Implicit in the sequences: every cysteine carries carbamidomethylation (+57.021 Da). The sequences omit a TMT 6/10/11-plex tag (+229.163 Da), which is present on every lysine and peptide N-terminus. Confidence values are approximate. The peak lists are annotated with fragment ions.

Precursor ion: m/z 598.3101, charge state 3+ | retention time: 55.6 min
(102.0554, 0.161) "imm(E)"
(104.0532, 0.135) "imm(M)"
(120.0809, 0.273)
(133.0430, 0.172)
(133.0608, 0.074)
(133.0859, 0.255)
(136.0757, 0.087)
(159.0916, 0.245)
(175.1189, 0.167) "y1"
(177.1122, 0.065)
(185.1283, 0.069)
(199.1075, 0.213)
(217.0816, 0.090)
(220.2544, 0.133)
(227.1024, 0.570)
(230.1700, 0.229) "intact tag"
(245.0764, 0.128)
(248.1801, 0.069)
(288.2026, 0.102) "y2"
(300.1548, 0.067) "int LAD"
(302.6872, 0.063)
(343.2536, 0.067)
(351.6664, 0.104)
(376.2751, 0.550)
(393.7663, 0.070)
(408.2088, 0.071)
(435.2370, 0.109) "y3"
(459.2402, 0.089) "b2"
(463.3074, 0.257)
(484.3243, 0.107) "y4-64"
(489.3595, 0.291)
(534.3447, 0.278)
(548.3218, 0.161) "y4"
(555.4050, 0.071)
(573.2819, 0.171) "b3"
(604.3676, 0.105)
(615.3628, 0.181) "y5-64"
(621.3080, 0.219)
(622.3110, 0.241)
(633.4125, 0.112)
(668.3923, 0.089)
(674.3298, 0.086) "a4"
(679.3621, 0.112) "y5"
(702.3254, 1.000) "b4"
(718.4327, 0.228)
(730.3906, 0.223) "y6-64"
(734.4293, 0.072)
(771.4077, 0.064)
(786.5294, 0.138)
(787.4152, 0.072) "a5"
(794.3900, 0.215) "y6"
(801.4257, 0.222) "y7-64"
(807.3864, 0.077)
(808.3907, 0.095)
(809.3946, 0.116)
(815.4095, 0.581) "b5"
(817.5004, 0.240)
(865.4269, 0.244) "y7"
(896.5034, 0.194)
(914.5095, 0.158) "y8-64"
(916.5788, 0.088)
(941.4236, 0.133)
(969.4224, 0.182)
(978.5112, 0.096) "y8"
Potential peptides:
1) NDNELLADMLM(+15.99)LR	firm
Mods: oxidation on M11
Molecular formula: C72[13C]4H130N19[15N]O25S2
Precursor error: +1.3 ppm
Intensity explained: 41%
Bonds covered: 11 of 12
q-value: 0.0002
Observed mass: 1791.908 Da
Residues whose order the peaks leave open: N1-D2

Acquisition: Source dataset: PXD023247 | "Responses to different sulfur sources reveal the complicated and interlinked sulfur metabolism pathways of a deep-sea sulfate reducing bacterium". Sample organism: Oceanidesulfovibrio marinus. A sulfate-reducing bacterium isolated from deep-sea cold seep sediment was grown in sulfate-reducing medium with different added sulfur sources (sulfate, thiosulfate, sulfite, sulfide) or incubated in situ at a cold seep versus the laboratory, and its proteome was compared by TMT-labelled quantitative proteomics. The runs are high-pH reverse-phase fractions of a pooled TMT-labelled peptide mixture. Recorded for this sample: run type: fraction series; strain: CS1; material: cells. The peptides come from proteins digested with trypsin. Spectra from Q Exactive Plus, fragmentation method HCD.